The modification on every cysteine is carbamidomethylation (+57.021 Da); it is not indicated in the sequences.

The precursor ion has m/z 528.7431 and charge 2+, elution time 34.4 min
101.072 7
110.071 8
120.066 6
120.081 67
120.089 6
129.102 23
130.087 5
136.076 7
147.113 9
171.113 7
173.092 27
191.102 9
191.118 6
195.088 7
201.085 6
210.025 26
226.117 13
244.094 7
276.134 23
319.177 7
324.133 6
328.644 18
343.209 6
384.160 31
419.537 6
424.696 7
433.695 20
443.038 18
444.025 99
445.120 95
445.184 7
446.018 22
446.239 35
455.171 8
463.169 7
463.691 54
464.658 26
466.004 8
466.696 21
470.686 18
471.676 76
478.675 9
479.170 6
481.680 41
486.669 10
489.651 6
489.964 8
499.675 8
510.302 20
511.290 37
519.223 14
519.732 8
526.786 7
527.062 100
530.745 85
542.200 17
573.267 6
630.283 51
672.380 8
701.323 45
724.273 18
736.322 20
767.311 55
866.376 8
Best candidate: GHEMSPQVAT (0.85)
Modifications: none
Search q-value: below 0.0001
Cleavage: one end was not made by the enzyme
Order not fixed by the main ion series: G1-H2, P6-Q7
Interpreted peaks: 120.066 is y1, 191.102 is y2, 195.088 is b2, 324.133 is b3, 455.171 is b4, 542.200 is b5, 767.311 is b7, 384.160 is b7²⁺, 866.376 is b8, 433.695 is b8²⁺, 173.092 is y2-H2O, 424.696 is b8-H2O²⁺, 519.732 is prec-H2O²⁺, 101.072 is Imm-Q, 110.071 is Imm-H

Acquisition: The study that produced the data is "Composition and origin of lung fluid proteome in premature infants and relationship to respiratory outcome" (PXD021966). Species of origin: Homo sapiens. Conditions of this sample: material: tracheal aspirate; clinical group: intubated premature infant with lung injury. Protein cleavage by trypsin. The instrument in this experiment was Q Exactive; ions were fragmented by HCD.